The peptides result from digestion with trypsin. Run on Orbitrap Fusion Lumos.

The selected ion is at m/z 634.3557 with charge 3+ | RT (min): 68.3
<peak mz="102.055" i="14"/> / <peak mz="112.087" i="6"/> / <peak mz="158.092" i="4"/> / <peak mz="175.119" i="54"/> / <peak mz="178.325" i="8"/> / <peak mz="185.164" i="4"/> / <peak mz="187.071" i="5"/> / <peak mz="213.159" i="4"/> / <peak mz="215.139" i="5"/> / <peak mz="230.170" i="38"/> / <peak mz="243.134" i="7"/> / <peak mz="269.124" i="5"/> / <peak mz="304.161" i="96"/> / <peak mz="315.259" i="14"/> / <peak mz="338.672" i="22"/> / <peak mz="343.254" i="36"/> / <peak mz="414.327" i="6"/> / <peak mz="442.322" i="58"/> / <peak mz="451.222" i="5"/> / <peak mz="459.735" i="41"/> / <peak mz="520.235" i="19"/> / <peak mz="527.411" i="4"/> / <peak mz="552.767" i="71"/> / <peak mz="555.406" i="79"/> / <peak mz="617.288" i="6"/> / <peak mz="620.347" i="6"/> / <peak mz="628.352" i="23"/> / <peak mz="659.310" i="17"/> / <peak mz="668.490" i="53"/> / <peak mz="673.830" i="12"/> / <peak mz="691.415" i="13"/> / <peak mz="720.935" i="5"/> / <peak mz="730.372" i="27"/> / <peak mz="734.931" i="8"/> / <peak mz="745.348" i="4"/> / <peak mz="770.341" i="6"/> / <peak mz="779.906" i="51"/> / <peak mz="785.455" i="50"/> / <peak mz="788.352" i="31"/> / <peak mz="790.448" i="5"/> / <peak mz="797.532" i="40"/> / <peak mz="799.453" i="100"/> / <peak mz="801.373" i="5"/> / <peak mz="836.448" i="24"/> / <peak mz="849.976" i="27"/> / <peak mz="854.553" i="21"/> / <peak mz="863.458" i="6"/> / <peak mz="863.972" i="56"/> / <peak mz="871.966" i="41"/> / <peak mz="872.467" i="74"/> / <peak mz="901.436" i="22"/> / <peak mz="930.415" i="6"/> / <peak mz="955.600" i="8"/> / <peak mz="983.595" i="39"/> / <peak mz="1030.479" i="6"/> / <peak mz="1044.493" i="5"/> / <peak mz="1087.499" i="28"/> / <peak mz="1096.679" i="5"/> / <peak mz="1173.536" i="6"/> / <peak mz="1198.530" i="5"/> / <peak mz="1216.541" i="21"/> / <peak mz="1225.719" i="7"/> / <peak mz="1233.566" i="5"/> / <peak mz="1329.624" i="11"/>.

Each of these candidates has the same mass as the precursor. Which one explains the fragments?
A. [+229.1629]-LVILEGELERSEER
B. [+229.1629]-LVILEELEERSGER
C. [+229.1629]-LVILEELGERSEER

A, sequence [+229.1629]-LVILEGELERSEER.

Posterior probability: 0.99
Fragment matches:
175.119  y1 +R
304.161  y2 +E
520.235  y4 +SE
338.672  y5^2 +R
459.735  y7^2 +LE
552.767  y9^2 +GE
1233.566  y10 +E
617.288  y10^2
673.830  y11^2 +L
730.372  y12^2 +I
779.906  y13^2 +V
343.254  b1 +[+229.1629]-L
442.322  b2 +V
555.406  b3 +I
668.490  b4 +L
797.532  b5 +E
854.553  b6 +G
983.595  b7 +E
1096.679  b8 +L
1225.719  b9 +E
691.415  b10^2 +R
734.931  b11^2 +S
799.453  b12^2 +E
863.972  b13^2 +E
158.092  y1-17
659.310  y5-17
788.352  y6-17
901.436  y7-17
451.222  y7-17^2
1030.479  y8-17
1087.499  y9-17
1216.541  y10-17
1329.624  y11-17
790.448  b12-18^2
315.259  a1
414.327  a2
527.411  a3
955.600  a7
628.352  prec-18^3
185.164  internal VI-28
187.071  internal EG
213.159  internal VI
215.139  internal LE-28
243.134  internal LE
102.055  imm E
112.087  imm R-17
230.170  tag ion